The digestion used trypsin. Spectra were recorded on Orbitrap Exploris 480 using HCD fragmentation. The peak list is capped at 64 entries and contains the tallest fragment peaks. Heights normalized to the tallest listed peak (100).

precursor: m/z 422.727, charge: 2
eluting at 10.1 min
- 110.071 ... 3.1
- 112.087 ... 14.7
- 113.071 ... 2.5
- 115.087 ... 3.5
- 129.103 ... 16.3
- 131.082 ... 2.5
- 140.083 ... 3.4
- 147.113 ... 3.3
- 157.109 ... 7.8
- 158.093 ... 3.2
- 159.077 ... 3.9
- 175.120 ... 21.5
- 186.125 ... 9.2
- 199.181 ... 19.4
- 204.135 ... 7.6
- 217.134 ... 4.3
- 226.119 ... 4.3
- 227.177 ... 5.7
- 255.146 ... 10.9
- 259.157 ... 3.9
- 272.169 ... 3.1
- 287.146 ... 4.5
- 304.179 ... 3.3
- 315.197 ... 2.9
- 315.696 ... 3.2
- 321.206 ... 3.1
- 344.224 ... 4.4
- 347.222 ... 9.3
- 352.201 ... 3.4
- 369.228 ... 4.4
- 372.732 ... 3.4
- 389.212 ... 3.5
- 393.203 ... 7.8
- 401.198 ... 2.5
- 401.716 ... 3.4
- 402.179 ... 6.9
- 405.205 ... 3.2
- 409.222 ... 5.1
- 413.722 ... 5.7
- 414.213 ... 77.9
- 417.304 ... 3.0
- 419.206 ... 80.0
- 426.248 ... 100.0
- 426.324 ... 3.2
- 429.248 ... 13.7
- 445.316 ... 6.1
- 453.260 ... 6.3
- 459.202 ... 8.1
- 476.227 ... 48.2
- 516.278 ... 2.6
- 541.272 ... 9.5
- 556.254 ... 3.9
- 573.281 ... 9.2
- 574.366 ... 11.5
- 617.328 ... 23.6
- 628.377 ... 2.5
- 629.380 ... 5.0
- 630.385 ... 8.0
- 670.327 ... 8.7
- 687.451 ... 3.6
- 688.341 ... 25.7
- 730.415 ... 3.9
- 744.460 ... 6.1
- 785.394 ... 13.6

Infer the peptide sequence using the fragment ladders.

The precursor at m/z 422.727, charge 2+, has a neutral mass of 843.439 Da.

y ladder from the C-terminus, baseline water + proton = 19.018:
y1 175.120: +156.102 = R
y2 272.169: +97.049 = P
y3 369.228: +97.059 = P
y4 426.248: +57.020 = G
y5 541.272: +115.024 = D
y6 688.341: +147.069 = F
From the final y ion to the full peptide (MH+): 156.11 = R

b ladder, starting at 1.007 for a proton, read from the N-terminus:
b2 304.179: +303.172 = tentatively F + R, order unknown
b3 419.206: +115.027 = D
b4 476.227: +57.021 = G
b5 573.281: +97.054 = P
b6 670.327: +97.046 = P
Gap from the last b ion to MH+ - H2O: 156.11 = R

The peptide assignment is RFDGPPR, for which the calculated mass is 843.435 Da.

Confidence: secure, 99%
Peak labels: 112.087 Imm-R-NH3; 157.109 y1-H2O; 158.093 y1-NH3; 175.120 y1; 255.146 y2-NH3; 272.169 y2; 287.146 b5++; 304.179 b2; 352.201 y3-NH3; 369.228 y3; 401.198 b3-H2O; 402.179 b3-NH3; 409.222 y4-NH3; 413.722 precursor-H2O++; 414.213 precursor-NH3++; 419.206 b3; 426.248 y4; 459.202 b4-NH3; 476.227 b4; 541.272 y5; 556.254 b5-NH3; 573.281 b5; 670.327 b6; 688.341 y6